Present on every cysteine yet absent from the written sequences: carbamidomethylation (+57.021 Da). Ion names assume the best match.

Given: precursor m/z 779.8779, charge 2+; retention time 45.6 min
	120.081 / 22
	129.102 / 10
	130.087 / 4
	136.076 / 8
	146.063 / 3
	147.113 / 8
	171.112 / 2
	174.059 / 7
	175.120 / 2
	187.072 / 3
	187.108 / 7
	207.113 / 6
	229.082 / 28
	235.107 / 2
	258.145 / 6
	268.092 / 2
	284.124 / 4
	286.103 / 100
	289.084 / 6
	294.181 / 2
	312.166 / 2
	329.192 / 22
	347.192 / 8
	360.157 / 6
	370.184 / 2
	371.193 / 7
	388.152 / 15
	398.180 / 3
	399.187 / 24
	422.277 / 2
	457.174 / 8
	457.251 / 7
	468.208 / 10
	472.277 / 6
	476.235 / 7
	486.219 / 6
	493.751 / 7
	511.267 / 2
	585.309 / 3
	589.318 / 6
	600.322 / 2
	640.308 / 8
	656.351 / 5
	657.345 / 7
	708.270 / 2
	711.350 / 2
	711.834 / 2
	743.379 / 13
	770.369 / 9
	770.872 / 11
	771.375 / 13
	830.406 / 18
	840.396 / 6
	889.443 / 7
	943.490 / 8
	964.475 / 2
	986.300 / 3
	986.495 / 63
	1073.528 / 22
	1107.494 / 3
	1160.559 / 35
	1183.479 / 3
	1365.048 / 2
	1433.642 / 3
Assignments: {"b3": 286.103, "y9": 986.495, "y11": 1160.559, "b2": 229.082, "b4": 399.187, "y10": 1073.528, "precursor-H2O++ 13C": 771.375, "precursor-H2O++": 770.872, "y1-H2O": 129.102, "b5-H2O": 468.208, "y1": 147.113, "int(PGGWLE)": 640.308, "y3": 347.192, "a4": 371.193, "y4": 476.235, "y9++": 493.751, "y8": 889.443, "b5": 486.219, "y2-H2O": 258.145, "y5": 589.318, "y1-NH3": 130.087, "int(PGGW)": 398.180, "int(EG)": 187.072, "int(PGGWL)": 511.267, "b3-H2O": 268.092, "int(GL)": 171.112}
Sequence: (ac)-GEGLSSPGGWLEAEK
Confidence: 90%
Mods: acetylation on the N-terminus; Formula: C68H103N17O25; Intensity explained: 63%; Protein match: Protein-lysine methyltransferase METTL21C (METTL21C, Q5VZV1); Location: 15-29; Species: Homo sapiens; Neutral mass: 1557.741 Da; Order not fixed by the main ion series: G1-E2, G8-W10, A13-E14

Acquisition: Sample source (organism): Homo sapiens. Proteins were proteolysed with trypsin. Tandem mass spectra were obtained by HCD.